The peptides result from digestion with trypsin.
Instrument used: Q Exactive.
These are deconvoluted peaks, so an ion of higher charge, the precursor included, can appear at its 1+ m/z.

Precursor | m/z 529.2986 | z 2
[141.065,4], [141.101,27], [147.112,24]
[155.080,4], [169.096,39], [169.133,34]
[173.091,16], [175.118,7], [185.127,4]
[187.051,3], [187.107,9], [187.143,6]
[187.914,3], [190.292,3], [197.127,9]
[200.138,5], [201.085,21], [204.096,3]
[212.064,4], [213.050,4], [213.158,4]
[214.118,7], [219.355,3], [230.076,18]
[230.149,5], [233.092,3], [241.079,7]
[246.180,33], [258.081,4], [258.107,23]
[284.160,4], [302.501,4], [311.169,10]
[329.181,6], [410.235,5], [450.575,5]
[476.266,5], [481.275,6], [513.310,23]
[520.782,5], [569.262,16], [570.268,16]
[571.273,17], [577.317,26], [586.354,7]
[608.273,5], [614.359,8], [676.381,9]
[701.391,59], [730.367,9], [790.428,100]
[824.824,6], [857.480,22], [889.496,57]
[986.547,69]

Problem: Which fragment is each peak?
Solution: 147.11 = y1, 246.18 = y2, 476.27 = y4, 577.32 = y5, 676.38 = y6, 790.43 = y7, 889.50 = y8, 986.55 = y9, 169.10 = b2, 481.28 = b5, 141.10 = a2, 520.78 = parent-NH3++, 169.13 = PV-CO internal, 197.13 = PV internal, 214.12 = VN internal, 311.17 = PVN internal, 410.24 = PVNV internal

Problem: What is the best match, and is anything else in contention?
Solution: APVNVTTEVK 99%